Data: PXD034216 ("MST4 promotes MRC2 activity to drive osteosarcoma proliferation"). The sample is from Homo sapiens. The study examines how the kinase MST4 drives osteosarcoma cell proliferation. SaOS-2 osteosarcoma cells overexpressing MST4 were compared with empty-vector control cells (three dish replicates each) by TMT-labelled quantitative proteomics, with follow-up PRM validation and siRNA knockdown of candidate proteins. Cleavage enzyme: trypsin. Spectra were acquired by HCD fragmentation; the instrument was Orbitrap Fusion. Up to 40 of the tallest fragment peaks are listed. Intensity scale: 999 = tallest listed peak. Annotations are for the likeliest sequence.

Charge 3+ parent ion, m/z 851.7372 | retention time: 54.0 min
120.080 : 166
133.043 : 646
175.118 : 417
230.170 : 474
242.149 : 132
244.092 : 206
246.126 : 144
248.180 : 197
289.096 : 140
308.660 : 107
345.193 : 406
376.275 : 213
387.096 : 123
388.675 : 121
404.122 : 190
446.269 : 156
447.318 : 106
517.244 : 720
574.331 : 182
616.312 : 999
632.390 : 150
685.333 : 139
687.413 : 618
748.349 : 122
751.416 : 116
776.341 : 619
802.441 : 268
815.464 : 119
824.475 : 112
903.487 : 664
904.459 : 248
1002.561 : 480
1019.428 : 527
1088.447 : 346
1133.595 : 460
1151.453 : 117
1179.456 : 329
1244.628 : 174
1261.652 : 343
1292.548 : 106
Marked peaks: 175.118 is y1, 230.170 is intact tag, 345.193 is b1, 446.269 is y4, 574.331 is y5, 687.413 is y6, 802.441 is y7, 903.487 is y8, 1002.561 is y9, 1133.595 is y10, 1179.456 is b9, 1244.628 is y11-NH3, 1261.652 is y11, 1292.548 is b10
Peptide call: [TMT6plex]-DNGDVCQDCIQMVTDIQTAVR
Estimated probability: 99%
Modified residues: a TMT 6/10/11-plex tag on the N-terminus; Formula: C100[13C]4H174N29[15N]O38S3; Theoretical neutral mass: 2552.1872 Da; Share of listed intensity explained: 43%; Bonds covered: 11 of 20; From protein: Prosaposin (PSAP, P07602); Observed mass: 2552.190 Da; Order taken from the database: N2-C9, T18-V20